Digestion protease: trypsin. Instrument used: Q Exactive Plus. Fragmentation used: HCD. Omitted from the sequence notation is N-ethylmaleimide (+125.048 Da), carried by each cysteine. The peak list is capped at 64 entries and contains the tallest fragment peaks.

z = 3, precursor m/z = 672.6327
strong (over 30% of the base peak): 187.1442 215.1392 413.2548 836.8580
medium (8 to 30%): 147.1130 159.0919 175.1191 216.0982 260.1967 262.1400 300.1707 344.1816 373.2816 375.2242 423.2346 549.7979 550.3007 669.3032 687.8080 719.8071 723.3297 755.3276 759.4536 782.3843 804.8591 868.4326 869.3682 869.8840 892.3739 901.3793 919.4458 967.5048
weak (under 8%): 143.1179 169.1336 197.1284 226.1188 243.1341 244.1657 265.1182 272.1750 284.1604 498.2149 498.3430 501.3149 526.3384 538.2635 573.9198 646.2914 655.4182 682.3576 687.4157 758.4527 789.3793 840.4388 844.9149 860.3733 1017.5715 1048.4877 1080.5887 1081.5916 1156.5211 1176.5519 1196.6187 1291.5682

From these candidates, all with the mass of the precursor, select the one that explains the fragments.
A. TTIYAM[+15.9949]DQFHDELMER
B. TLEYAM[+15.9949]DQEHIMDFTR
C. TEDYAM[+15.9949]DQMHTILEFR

Choice B (TLEYAM[+15.9949]DQEHIMDFTR).

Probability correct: 99%
Fragment ions: 175.1191 -> y1+; 187.1442 -> a2+; 197.1284 -> b2-H2O+; 215.1392 -> b2+; 243.1341 -> internal LE; 344.1816 -> b3+; 423.2346 -> y3+; 538.2635 -> y4+; 646.2914 -> y10++; 669.3032 -> y5+; 687.8080 -> y11-CH4SO++; 719.8071 -> y11++; 723.3297 -> y12-CH4SO++; 755.3276 -> y12++; 782.3843 -> y6+; 804.8591 -> y13-CH4SO++; 836.8580 -> y13++; 892.3739 -> y14-H2O++; 901.3793 -> y14++; 919.4458 -> y7+; 1048.4877 -> y8+; 1176.5519 -> y9+; 1291.5682 -> y10+